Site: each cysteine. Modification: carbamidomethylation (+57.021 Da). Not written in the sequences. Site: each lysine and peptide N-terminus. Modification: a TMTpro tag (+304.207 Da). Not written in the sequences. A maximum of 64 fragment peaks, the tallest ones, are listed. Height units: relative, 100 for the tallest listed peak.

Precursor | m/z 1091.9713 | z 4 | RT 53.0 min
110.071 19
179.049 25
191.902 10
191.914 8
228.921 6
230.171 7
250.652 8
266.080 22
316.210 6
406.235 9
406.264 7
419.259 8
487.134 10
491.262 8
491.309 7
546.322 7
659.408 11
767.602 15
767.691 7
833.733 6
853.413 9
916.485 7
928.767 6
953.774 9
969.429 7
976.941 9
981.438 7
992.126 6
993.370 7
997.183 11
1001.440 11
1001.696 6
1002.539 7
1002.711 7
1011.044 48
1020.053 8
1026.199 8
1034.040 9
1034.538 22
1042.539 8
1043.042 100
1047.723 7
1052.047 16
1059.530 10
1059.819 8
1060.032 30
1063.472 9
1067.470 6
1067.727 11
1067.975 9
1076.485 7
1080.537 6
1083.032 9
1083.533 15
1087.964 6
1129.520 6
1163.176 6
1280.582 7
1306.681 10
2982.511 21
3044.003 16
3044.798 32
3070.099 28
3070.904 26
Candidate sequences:
1. TAS[Phospho]LTSASSVDGSRPQPCAHSDSSEGMGQVNHTM[Oxidation]EVSC | low, 40%
2. TASLTS[Phospho]ASSVDGSRPQPCAHSDSSEGMGQVNHTM[Oxidation]EVSC | very low, 5%
3. TASLT[Phospho]SASSVDGSRPQPCAHSDSSEGMGQVNHTM[Oxidation]EVSC | very low, 5%
4. TAS[Phospho]LTSASSVDGSRPQPCAHSDSSEGM[Oxidation]GQVNHTMEVSC | very low, 5%
Neutral mass: 4363.856 Da
Peaks accounted for under the best match: 110.071 -> immonium H, 179.049 -> y1, 266.080 -> y2, 406.264 -> b1, 546.322 -> b3-H3PO4, 659.408 -> b4-H3PO4, 916.485 -> b16-H3PO4^2+, 993.370 -> y8, 1067.470 -> parent-H3PO4^4+, 1067.727 -> parent-H3PO4^4+ iso1, 1067.975 -> parent-H3PO4^4+ iso2, 1080.537 -> b19-H3PO4^2+, 1129.520 -> b19^2+, 1306.681 -> b11-H3PO4

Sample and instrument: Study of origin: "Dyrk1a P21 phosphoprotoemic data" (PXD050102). Origin (species): Mus musculus. Experimental condition: material: whole brain; time: postnatal day 21; extract: phosphopeptide immunoaffinity enrichment. Peptides were produced with trypsin as the protease. Instrument used: Orbitrap Fusion. Fragmentation used: HCD.